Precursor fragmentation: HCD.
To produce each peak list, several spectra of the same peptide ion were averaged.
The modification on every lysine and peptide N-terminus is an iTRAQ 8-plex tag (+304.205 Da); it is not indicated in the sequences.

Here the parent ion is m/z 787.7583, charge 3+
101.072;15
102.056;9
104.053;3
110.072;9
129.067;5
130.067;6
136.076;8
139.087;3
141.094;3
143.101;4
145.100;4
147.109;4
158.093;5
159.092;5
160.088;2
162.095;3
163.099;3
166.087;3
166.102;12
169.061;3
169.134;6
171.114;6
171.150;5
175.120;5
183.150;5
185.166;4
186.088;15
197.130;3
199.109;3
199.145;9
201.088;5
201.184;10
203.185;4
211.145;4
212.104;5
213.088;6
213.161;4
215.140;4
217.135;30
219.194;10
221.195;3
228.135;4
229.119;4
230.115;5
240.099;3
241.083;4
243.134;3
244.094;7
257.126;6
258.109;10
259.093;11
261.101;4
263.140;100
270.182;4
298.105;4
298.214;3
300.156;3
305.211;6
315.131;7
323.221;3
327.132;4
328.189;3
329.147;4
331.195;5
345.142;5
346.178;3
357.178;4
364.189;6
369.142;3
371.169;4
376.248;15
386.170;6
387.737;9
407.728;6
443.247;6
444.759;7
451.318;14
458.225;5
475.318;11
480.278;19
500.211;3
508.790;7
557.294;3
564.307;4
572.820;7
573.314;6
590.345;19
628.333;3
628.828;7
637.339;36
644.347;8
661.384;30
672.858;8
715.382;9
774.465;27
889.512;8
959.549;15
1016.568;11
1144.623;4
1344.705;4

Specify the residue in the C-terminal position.
Phenylalanine (F)

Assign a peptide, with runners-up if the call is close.
AVDAINAGQEAVVVLDQTPF - confident

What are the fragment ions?
263.140 -> y2 | 661.384 -> b4 | 774.465 -> b5 | 590.345 -> b3 | 376.248 -> b1 | 101.072 -> imm(Q) | 959.549 -> b7 | 1016.568 -> b8 | 475.318 -> b2 | 102.056 -> imm(E) | 315.131 -> int. GQE | 386.170 -> int. AGQE | 257.126 -> int. AGQ | 364.189 -> y3 | 305.211 -> cleaved tag | 345.142 -> int. DQT | 458.225 -> int. LDQT | 1144.623 -> b9 | 329.147 -> int. QEA | 371.169 -> int. NAGQ | 1344.705 -> b11 | 270.182 -> int. AVV | 357.178 -> int. LDQ | 327.132 -> int. DQT-H2O | 300.156 -> int. DAI | 346.178 -> y3-H2O | 328.189 -> int. VLD | 166.087 -> y1 | 298.214 -> int. VVV

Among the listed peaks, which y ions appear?
y1, y2 and y3.

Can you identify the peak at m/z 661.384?
m/z: 661.384 | Ion: b4 | Description: the first 4 residues (AVDA), charge 1+

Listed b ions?
b1, b2, b3, b4, b5, b7, b8, b9 and b11.